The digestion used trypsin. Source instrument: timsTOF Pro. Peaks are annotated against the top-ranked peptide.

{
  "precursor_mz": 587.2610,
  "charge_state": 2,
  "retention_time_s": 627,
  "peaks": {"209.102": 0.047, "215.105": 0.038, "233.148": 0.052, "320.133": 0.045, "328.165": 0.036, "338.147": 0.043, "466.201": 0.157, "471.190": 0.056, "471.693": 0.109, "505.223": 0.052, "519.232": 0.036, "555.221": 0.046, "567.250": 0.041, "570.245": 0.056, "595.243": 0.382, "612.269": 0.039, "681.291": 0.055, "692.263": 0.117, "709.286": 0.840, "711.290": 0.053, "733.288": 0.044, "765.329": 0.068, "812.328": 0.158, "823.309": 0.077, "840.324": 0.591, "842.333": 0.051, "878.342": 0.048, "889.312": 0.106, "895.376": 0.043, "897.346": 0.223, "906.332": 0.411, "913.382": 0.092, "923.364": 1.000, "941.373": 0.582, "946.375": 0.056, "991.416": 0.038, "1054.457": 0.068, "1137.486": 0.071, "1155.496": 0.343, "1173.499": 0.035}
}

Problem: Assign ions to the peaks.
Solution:
  923.36 b8-H2O
  709.29 b6
  840.32 b7
  941.37 b8
  595.24 b5
  812.33 a7
  466.20 b4
  692.26 b6-NH3
  913.38 a8
  1054.46 b9
  471.19 b8++
  681.29 a6
  233.15 y2
  209.10 b2
  320.13 b3-H2O
  338.15 b3
  567.25 a5

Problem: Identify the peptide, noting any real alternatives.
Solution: HAEQENMTLT (prob. 99%)

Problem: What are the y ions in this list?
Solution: y2.

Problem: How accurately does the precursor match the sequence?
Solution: m/z (calc) = 587.2639; error = -4.9 ppm.